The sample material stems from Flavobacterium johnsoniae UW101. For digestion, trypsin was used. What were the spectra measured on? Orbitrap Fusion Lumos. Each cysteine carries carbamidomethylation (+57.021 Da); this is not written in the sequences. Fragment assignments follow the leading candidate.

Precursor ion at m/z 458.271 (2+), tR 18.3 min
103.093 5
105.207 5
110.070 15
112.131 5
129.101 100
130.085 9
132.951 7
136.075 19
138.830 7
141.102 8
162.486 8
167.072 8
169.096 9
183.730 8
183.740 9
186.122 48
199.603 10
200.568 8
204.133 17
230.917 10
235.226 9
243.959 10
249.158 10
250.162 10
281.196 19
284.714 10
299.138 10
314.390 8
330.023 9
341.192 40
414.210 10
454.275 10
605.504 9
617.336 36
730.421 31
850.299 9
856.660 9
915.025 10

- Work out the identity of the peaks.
    204.133 y2
  341.192 y3
  454.275 y4
  617.336 y5
  730.421 y6
  186.122 b2
  129.101 y1-H2O
  130.085 y1-NH3
  169.096 b2-NH3
  281.196 b3-H2O
  414.210 internal YLH
  110.070 imm. H
  136.075 imm. Y

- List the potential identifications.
  GKLYLHGK
Estimated probability: 99%

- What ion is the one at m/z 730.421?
  m/z 730.421 is y6: the last 6 residues (LYLHGK), charge 1+.

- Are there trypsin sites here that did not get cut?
  Missed after K2; count 1.